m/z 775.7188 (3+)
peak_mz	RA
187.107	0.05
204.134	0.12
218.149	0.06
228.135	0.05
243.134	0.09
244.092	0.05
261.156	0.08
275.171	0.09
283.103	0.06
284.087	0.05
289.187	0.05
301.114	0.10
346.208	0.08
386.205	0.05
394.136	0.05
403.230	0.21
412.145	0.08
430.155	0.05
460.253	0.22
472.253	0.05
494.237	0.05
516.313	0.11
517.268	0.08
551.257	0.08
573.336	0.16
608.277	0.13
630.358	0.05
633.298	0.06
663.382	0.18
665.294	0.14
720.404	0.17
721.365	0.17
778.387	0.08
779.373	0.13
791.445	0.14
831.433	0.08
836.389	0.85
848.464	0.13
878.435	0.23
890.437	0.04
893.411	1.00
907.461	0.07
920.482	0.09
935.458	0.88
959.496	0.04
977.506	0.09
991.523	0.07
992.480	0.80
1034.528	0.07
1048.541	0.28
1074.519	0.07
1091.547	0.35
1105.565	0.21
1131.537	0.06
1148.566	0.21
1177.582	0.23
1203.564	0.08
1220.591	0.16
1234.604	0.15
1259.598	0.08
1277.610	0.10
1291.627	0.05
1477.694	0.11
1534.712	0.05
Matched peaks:
204.13 → y1
779.37 → y6
836.39 → y7
935.46 → y8
1048.54 → y9
1105.57 → y10
1234.60 → y11
1091.55 → b8
1220.59 → b9
1277.61 → b10
187.11 → y1-17
959.50 → b7-17
1074.52 → b8-17
1203.56 → b9-17
1259.60 → b10-18
Likeliest peptide: FFHKLM(+15.99)RDEGLVGSDEPFK(+57.02) [20%] / FFHKLM(+15.99)RDEGLVGSD(+57.02)EPFK [10%] / FFHKLM(+15.99)RDEGLVGSDE(+57.02)PFK [5%]
The fragments leave the site open.
Precursor neutral mass: 2324.135 Da

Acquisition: The biological material was derived from Pseudomonas aeruginosa BWHPSA046. Conditions of this sample: strain: PAO1; material: total cell lysate; extract: streptavidin enrichment of desthiobiotin-clicked proteins. The enzyme used for digestion was trypsin. Mass spectrometer: Q Exactive Plus. Multiply charged fragments may be listed at their singly charged m/z, since the data were charge-deconvoluted.